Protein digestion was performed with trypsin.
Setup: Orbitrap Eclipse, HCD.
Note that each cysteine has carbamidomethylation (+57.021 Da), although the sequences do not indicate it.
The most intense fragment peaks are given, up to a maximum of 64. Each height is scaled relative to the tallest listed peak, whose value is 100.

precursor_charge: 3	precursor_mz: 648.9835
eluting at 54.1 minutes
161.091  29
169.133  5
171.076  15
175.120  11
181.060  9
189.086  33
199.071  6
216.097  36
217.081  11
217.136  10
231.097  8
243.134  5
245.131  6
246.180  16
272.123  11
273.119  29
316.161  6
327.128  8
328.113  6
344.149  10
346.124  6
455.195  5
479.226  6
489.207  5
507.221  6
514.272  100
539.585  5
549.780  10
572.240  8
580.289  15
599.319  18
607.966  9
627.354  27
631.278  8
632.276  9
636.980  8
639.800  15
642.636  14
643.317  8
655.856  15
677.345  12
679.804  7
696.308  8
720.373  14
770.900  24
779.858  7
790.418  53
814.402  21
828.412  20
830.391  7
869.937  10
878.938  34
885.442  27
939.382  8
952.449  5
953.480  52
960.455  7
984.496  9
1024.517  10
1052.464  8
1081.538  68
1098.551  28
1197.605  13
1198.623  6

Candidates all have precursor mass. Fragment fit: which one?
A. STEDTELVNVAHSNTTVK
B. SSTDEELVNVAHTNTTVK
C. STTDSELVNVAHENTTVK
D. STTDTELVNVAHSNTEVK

Pick D, STTDTELVNVAHSNTEVK. b and y ions that find a matching peak: 4 for A, 1 for B, 5 for C and 15 for D.

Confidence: 99%
Fragment ions: 161.09: a2 | 171.08: b2-H2O | 189.09: b2 | 199.07: int(TD-H2O) | 216.10: int(NT) | 217.08: int(TD) | 231.10: int(TE) | 243.13: int(EL) | 246.18: y2 | 272.12: b3-H2O | 328.11: int(DTE-H2O) | 346.12: int(DTE) | 549.78: y10 2+ | 599.32: y11 2+ | 643.32: prec-NH3 3+ | 655.86: y12 2+ | 677.35: y6 | 720.37: y13 2+ | 770.90: y14 2+ | 814.40: y7 | 828.41: y15 2+ | 869.94: y16-H2O 2+ | 878.94: y16 2+ | 885.44: y8 | 984.50: y9 | 1098.55: y10 | 1197.61: y11